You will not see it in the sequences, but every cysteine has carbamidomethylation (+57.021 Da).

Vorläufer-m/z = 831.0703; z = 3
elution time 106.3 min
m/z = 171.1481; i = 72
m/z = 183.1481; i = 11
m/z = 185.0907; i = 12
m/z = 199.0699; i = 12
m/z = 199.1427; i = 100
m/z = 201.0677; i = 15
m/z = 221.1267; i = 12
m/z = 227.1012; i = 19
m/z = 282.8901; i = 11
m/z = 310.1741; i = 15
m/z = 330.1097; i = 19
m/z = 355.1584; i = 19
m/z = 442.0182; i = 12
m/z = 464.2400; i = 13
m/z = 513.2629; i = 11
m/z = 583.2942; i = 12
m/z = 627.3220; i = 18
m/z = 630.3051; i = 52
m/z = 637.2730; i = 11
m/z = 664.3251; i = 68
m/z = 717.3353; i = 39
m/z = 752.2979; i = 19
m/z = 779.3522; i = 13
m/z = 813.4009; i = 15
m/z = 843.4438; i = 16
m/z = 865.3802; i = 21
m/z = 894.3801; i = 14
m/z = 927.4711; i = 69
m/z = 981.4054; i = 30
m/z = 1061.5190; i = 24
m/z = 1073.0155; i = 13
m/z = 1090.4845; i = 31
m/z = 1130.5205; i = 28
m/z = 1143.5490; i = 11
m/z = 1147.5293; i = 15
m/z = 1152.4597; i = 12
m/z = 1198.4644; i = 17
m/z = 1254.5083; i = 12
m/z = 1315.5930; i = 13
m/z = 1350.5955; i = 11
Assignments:
- 171.15: a2
- 185.09: internal SP
- 199.14: b2
- 227.10: internal PE
- 464.24: y8²⁺
- 630.31: y5
- 637.27: internal PECHL
- 717.34: y6
- 752.30: internal PECHLD
- 813.40: y7-NH3
- 927.47: y8
- 1090.48: y19²⁺
- 1143.55: y10
- 1315.59: y12
Suggested sequence: VVIPECHLDLGDDTPLSPEEQK
Posterior probability: 90%
Monoisotopic mass: 2490.1948 Da
Error: -2.3 ppm
Explained intensity: 51%
Bond coverage: 7 of 21
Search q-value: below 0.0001
Protein: Pleckstrin homology domain containing, family A member 6 (plekha6, A0A671TV36)
Protein positions: 1041-1062
Organism: Sparus aurata
Measured neutral mass: 2490.189 Da
Probable co-eluting peptide: FTIGHAWTTDYGCSDDPEQYK, charge 3, m/z 831.02; its peaks: y2 310.17, b6 627.32, y5 664.33, y6 779.35, y7 894.38, y8 981.41, b10 1130.52, y10 1198.46, b12 1350.60

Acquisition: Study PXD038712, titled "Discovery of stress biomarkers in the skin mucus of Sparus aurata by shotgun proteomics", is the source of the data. The biological source of the sample is Sparus aurata. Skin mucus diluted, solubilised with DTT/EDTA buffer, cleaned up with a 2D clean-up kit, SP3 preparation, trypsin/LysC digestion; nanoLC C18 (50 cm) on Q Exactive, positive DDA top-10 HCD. Sample details: material: skin mucus; treatment: hypoxia. Proteins were subjected to digestion with trypsin. Mass spectrometer used: Q Exactive.